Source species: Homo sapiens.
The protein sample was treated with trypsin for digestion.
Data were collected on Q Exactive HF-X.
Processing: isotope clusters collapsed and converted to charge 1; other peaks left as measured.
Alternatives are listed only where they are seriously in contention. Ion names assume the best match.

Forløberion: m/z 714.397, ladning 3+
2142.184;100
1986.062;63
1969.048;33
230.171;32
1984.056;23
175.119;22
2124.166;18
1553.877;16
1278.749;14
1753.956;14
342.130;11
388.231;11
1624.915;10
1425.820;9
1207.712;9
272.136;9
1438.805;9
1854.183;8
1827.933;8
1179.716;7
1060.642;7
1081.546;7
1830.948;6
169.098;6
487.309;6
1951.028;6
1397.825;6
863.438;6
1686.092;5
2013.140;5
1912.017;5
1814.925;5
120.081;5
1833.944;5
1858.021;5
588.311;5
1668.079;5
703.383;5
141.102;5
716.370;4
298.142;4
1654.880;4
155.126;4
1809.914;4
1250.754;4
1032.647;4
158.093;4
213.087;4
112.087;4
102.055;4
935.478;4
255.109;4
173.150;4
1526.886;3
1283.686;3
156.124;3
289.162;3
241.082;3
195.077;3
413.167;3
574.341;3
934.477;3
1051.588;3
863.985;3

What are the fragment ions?
102.055 is a1; 112.087 is imm R-NH3; 120.081 is imm F; 158.093 is y1-NH3; 175.119 is y1; 230.171 is cleaved tag; 272.136 is y2-NH3; 289.162 is y2; 388.231 is y3; 487.309 is b2; 574.341 is b3; 588.311 is y5; 703.383 is b4; 716.370 is y6; 863.438 is y7; 934.477 is y8; 1032.647 is a5; 1060.642 is b5; 1081.546 is y9; 1179.716 is a6; 1207.712 is b6; 1250.754 is a7; 1278.749 is b7; 1397.825 is a8; 1425.820 is b8; 1438.805 is y10; 1553.877 is b9; 1624.915 is b10; 1654.880 is y12; 1753.956 is b11

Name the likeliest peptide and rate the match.
EK(+229.16)SEK(+229.16)FAFQAEVNR
Estimated probability: 99%
Next best: none in contention